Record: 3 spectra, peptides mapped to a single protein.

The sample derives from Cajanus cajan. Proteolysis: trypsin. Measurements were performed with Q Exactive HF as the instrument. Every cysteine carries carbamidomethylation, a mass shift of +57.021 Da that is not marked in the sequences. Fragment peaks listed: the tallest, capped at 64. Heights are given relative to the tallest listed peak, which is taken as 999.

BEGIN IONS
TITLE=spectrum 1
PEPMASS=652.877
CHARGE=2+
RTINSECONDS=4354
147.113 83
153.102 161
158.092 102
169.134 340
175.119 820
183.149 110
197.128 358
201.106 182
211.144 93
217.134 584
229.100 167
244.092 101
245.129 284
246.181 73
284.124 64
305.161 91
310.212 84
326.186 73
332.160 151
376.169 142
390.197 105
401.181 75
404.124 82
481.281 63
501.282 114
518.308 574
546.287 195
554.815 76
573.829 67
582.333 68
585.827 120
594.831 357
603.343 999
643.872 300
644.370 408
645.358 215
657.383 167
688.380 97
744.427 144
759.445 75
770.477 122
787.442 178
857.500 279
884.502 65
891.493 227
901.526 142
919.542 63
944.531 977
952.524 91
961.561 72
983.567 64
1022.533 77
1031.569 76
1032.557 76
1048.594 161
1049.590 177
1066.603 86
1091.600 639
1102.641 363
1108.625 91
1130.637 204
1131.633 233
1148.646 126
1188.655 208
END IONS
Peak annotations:
y1 +R: 175.12
y4 +PVF: 518.31
y8: 961.56
y8 2+: 481.28
y9 +F: 1108.63
y9 2+: 554.82
y10 2+ +P: 603.34
b2 +VP: 197.13
b7: 787.44
b8 +P: 884.50
b9 +V: 983.57
b10 +F: 1130.64
y1-NH3: 158.09
y2-NH3: 305.16
y4-NH3: 501.28
y5-NH3: 657.38
y7-NH3: 857.50
y8-NH3: 944.53
y9-NH3: 1091.60
y10-NH3: 1188.66
y10-NH3 2+: 594.83
b3-H2O: 326.19
a2: 169.13
a10: 1102.64
p-H2O 2+: 643.87
p-NH3 2+: 644.37
int PF-CO: 217.13
int PF: 245.13
int PFS: 332.16
int PFSSLR: 688.38
b10 iso1: 1131.63
Top candidate: VPFSSLRPVFR
Assignment confidence: confident, 99%

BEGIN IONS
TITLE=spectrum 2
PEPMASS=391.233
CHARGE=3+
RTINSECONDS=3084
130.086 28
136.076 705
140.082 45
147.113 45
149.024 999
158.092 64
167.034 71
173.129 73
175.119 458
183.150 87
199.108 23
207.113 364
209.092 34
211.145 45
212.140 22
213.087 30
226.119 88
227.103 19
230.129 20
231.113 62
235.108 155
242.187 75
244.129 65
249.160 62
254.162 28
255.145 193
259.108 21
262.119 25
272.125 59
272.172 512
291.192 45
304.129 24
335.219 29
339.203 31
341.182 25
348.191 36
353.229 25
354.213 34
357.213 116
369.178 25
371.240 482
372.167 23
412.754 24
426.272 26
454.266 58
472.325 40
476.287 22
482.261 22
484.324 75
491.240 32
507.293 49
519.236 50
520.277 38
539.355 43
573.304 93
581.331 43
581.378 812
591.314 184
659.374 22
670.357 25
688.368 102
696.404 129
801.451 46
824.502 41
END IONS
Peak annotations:
y1 +R: 175.12
y2 +P: 272.17
y3 +V: 371.24
y4 +I: 484.32
y5 +P: 581.38
y5 2+: 291.19
y6 +D: 696.40
y7 +K: 824.50
y7 2+: 412.75
b2 +AY: 235.11
b3 +I: 348.19
b4 +K: 476.29
b5 +D: 591.31
b6 +P: 688.37
b7 +I: 801.45
y1-NH3: 158.09
y2-H2O: 254.16
y2-NH3: 255.15
y3-H2O: 353.23
y3-NH3: 354.21
b5-H2O: 573.30
b6-H2O: 670.36
a2: 207.11
int PI-CO: 183.15
int PI: 211.15
int DP: 213.09
int IK: 242.19
int KD: 244.13
int KDP: 341.18
int IKD: 357.21
int IKDP: 454.27
int YIKD: 520.28
imm(Y): 136.08
Top candidate: AYIKDPIVPR
Assignment confidence: confident, 99%

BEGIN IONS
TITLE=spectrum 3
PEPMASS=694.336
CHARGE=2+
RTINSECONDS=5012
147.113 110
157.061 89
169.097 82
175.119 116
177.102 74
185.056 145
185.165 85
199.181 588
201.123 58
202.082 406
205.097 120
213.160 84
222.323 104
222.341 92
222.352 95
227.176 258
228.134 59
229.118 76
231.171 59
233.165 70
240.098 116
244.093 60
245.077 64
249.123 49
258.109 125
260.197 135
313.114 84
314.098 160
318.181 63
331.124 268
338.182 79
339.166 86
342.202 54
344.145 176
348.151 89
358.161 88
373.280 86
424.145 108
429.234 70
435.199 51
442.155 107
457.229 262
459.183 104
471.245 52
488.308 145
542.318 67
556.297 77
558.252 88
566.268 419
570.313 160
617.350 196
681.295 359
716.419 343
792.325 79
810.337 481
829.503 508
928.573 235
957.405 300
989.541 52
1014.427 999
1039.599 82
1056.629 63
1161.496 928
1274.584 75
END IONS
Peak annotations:
y1 +R: 175.12
y2 +Y: 338.18
y4 +NN: 566.27
y5 +D: 681.30
y6 +E: 810.34
y7 +F: 957.41
y8 +G: 1014.43
y9 +F: 1161.50
y10 +L: 1274.58
b2 +LL: 227.18
y3-NH3: 435.20
y6-H2O: 792.33
a2: 199.18
int FG-CO: 177.10
int FG: 205.10
int ED: 245.08
int LFG: 318.18
Top candidate: LLFGFEDNNYR
Assignment confidence: confident, 99%

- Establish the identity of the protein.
  NAD(P)-binding domain-containing protein (KK1_042549, A0A151R149).

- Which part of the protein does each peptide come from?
  LLFGFEDNNYR (256-266), VPFSSLRPVFR (376-386), AYIKDPIVPR (430-439).

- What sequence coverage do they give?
  Covered residues: 32/593 (5%).